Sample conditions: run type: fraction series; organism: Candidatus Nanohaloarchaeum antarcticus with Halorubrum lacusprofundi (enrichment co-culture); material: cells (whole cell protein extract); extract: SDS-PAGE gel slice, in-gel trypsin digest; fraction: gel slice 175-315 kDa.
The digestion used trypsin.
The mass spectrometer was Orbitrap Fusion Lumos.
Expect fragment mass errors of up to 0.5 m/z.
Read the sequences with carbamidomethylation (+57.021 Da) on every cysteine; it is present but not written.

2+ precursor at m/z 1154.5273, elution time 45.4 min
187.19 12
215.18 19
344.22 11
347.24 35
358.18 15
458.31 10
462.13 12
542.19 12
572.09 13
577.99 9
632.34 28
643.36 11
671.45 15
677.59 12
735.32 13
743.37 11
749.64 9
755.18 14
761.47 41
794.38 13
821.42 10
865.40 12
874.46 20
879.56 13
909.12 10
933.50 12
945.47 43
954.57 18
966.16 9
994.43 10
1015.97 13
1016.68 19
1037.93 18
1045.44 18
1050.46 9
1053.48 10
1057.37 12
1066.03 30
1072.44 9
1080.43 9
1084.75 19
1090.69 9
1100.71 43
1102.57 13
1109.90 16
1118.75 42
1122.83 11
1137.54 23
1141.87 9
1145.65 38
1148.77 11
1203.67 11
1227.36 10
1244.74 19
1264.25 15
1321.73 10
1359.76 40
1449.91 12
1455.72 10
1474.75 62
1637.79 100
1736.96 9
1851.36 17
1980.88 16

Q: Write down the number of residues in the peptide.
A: It has 21 residues.

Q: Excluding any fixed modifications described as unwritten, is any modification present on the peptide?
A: No.

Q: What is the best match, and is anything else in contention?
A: DVLEDVYDDVEAAIEGLDGDR, 0.99

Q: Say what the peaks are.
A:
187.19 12 a2
215.18 19 b2
344.22 11 ?
347.24 35 y3
358.18 15 ?
458.31 10 ?
462.13 12 y4
542.19 12 ?
572.09 13 ?
577.99 9 ?
632.34 28 y6
643.36 11 a6
671.45 15 b6
677.59 12 ?
735.32 13 ?
743.37 11 y7-H2O
749.64 9 ?
755.18 14 ?
761.47 41 y7
794.38 13 ?
821.42 10 ?
865.40 12 ?
874.46 20 y8
879.56 13 ?
909.12 10 ?
933.50 12 ?
945.47 43 y9
954.57 18 ?
966.16 9 ?
994.43 10 ?
1015.97 13 ?
1016.68 19 y10
1037.93 18 ?
1045.44 18 ?
1050.46 9 ?
1053.48 10 ?
1057.37 12 ?
1066.03 30 ?
1072.44 9 ?
1080.43 9 ?
1084.75 19 ?
1090.69 9 ?
1100.71 43 ?
1102.57 13 ?
1109.90 16 ?
1118.75 42 ?
1122.83 11 ?
1137.54 23 ?
1141.87 9 ?
1145.65 38 ?
1148.77 11 ?
1203.67 11 ?
1227.36 10 ?
1244.74 19 y12
1264.25 15 ?
1321.73 10 ?
1359.76 40 y13
1449.91 12 ?
1455.72 10 ?
1474.75 62 y14
1637.79 100 y15
1736.96 9 y16
1851.36 17 ?
1980.88 16 y18

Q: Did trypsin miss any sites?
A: None present.

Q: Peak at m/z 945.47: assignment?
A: The signal at m/z 945.47 corresponds to y9, namely the last 9 residues (AIEGLDGDR), charge 1+.